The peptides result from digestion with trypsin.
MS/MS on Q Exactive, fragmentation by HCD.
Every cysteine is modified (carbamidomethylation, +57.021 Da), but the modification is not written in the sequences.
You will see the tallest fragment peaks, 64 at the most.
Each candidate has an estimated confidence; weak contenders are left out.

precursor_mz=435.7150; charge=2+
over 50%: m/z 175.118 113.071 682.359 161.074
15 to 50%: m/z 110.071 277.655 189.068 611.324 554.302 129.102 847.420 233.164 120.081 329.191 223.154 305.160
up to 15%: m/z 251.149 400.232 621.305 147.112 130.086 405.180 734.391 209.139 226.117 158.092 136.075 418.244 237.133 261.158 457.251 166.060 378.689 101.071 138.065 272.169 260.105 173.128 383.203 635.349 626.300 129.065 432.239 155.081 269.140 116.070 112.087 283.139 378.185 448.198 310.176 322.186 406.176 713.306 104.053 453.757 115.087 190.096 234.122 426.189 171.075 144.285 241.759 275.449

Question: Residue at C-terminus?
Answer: Arginine (R)

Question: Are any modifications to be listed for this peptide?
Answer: Negative.

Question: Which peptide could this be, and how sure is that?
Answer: GMAGPQGPR
Reliability: 99%

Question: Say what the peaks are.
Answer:
y_1	175.12
y_2	272.17
y_3	329.19
y_4	457.25
y_5	554.30
y_5(2+)	277.66
y_6	611.32
y_7	682.36
b_2	189.07
b_3	260.11
y_1-17	158.09
y_5-17(2+)	269.14
a_2	161.07
AG internal	129.07
GP internal	155.08
PQ internal	226.12
GPQ internal	283.14
immonium Q	101.07
immonium M	104.05
immonium R-17	112.09

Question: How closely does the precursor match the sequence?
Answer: m/z calculated: 435.7162. Resulting error: -2.7 ppm.